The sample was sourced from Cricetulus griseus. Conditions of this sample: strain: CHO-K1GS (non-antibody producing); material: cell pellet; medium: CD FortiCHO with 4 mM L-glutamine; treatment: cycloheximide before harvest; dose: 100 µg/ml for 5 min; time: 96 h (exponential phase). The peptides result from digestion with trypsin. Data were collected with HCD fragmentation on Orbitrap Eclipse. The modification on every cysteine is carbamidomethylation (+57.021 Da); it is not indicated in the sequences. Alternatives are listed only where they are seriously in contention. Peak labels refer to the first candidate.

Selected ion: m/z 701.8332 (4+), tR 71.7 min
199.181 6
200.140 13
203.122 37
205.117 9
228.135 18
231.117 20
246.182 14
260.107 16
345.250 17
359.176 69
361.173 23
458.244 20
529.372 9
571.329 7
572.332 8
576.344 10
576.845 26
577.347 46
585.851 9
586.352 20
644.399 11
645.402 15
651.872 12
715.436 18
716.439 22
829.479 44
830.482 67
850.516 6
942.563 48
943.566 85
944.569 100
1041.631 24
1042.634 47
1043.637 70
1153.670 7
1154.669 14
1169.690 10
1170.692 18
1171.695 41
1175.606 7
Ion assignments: none
Rank 1: VTVSHPFMTSADLMEAQHLCSLDSK
Posterior probability: 50%
Other candidates: NSSGAAGEFLSGDFRDGEYEAAIALEK (15%)
The fragments do not clearly separate these candidates.
Likely also present: VMQVLNADAIVVK/2 at m/z 700.41, with 231.117 = b2, 246.182 = y2, 345.250 = y3, 359.176 = b3, 458.244 = b4, 529.372 = y5, 571.329 = b5, 644.399 = y6, 715.436 = y7, 829.479 = y8, 942.563 = y9, 1041.631 = y10, 1169.690 = y11